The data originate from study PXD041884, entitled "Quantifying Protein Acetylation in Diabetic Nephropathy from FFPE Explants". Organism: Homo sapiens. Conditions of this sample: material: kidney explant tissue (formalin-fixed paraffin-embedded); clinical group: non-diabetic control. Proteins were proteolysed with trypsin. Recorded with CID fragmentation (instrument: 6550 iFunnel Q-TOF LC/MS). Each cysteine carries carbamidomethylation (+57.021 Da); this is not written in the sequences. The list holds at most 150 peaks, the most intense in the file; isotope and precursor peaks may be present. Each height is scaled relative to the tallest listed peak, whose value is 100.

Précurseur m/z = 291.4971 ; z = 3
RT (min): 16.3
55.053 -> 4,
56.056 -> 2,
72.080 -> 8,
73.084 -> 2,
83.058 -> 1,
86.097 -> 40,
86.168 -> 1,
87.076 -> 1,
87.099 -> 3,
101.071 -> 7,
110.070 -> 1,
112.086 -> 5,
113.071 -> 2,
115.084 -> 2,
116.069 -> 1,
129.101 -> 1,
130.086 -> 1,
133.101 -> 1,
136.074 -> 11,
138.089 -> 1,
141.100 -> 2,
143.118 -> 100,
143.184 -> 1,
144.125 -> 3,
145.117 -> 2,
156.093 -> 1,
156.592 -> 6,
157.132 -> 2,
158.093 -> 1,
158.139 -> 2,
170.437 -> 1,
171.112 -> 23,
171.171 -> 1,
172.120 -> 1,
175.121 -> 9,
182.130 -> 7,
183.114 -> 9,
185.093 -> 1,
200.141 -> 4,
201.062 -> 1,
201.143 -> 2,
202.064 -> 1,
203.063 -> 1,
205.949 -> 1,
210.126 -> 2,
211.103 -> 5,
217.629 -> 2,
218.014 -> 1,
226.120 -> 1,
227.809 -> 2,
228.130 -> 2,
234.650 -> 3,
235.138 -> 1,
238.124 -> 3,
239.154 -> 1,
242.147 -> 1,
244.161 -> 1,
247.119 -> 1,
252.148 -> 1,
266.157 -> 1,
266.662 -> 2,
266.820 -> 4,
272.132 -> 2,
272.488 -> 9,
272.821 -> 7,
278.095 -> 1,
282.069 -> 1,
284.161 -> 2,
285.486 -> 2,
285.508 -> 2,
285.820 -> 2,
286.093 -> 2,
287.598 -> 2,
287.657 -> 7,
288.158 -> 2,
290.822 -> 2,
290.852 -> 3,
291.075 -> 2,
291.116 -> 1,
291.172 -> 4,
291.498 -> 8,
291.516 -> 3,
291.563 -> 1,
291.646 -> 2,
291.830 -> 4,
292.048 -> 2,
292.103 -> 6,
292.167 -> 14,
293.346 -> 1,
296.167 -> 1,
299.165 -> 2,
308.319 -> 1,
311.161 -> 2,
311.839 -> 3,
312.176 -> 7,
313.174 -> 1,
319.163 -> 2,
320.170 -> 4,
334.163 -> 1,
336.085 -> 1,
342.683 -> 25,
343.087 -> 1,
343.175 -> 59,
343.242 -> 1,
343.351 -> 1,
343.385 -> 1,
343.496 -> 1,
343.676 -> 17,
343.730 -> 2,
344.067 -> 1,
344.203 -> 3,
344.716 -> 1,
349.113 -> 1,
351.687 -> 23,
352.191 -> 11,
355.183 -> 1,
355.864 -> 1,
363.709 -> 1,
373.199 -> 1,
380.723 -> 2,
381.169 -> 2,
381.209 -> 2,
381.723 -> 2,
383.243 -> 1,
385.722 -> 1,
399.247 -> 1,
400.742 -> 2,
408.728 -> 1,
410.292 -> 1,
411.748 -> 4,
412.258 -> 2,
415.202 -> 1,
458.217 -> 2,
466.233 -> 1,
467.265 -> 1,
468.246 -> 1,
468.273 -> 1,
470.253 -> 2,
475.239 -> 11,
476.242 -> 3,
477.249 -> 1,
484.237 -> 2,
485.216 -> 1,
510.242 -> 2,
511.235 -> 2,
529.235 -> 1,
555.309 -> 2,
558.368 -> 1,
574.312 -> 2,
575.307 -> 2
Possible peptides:
* GLQVYHR (prob. 95%)
Modified residues: none
Precursor error: +3.5 ppm
Share of listed intensity explained: 58%
Protein: Low-density lipoprotein receptor-related protein 2 (LRP2, P98164)
Residues: 2006-2012
Labelled peaks:
72.080,imm(V)
86.097,imm(L/I)
87.099,imm(L/I) iso1
101.071,imm(Q)
110.070,imm(H)
112.086,imm(R-NH3)
136.074,imm(Y)
143.118,a2
156.592,y2(2+)
158.093,y1-NH3
171.112,b2
175.121,y1
238.124,y3(2+)
242.147,internal LQ
272.488,y6(3+)
272.821,y6(3+) iso1
285.820,p-NH3(3+)
287.657,y4(2+)
288.158,y4(2+) iso1
291.498,p(3+)
312.176,y2
343.175,y5-NH3(2+)
351.687,y5(2+)
352.191,y5(2+) iso1
381.209,b4-NH3
458.217,y3-NH3
475.239,y3
476.242,y3 iso1
477.249,y3 iso2
574.312,y4